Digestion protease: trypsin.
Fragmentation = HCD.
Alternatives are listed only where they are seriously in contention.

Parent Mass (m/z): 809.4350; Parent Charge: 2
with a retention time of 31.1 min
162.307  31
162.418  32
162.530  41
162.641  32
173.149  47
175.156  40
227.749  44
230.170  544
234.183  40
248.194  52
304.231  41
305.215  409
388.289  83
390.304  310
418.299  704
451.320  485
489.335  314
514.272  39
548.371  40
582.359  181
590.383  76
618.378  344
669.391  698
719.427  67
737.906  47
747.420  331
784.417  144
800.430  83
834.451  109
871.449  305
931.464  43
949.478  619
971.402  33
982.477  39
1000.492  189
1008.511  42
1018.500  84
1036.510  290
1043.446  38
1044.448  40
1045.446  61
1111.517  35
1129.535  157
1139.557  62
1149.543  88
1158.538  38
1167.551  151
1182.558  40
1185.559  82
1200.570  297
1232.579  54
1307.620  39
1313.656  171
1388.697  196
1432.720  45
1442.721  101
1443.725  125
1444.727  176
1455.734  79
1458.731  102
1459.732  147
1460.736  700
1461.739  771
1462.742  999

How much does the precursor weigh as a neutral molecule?
1616.855 Da. Working: subtract the proton mass 1.00728 from the m/z, then multiply by 2.

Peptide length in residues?
Its length is 9 residues.

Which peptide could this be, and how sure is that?
(+304.21)-LAEESDSMK(+304.21) [secure]

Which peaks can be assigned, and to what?
y1 (451.320) | y2 (582.359) | y3 (669.391) | y4 (784.417) | y5 (871.449) | y6 (1000.492) | y7 (1129.535) | y8 (1200.570) | b1 (418.299) | b2 (489.335) | b3 (618.378) | b4 (747.420) | b5 (834.451) | b6 (949.478) | b7 (1036.510) | b8 (1167.551) | y6-H2O (982.477) | y7-H2O (1111.517) | y8-H2O (1182.558) | b6-H2O (931.464) | b7-H2O (1018.500) | b8-H2O (1149.543) | a1 (390.304) | a3 (590.383) | a4 (719.427) | a7 (1008.511) | a8 (1139.557) | prec-H2O++ (800.430) | tag ion (305.215)

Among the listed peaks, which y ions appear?
y1, y2, y3, y4, y5, y6, y7 and y8.

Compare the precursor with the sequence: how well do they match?
A theoretical m/z of 809.4361 puts the error at -1.4 ppm.

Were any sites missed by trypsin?
No missed sites.